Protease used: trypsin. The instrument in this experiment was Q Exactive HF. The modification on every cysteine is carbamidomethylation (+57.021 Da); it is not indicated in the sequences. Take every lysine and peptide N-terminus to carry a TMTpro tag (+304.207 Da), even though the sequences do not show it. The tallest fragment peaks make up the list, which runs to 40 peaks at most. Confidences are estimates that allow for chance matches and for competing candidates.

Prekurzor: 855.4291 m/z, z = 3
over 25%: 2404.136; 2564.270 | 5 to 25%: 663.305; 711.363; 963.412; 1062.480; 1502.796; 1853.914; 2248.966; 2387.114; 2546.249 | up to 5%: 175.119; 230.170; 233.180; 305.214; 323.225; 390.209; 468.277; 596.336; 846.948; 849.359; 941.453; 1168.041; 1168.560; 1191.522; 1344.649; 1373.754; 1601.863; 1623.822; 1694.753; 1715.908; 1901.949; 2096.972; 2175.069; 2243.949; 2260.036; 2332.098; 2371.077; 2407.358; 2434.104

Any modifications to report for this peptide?
No.

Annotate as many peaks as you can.
175.119 y1
390.209 y3
663.305 y6
963.412 y9
1062.480 y10
1191.522 y11
1623.822 y12
1853.914 y14
468.277 b1
596.336 b2
711.363 b3
941.453 b5
1373.754 b6
1502.796 b7
1601.863 b8
1715.908 b9
2175.069 b14
2564.270 prec
305.214 cleaved tag

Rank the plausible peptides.
YQDTEKEVNGESGESQR
ID confidence: high

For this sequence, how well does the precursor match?
The m/z calculates to 855.4289, so the error is +0.3 ppm.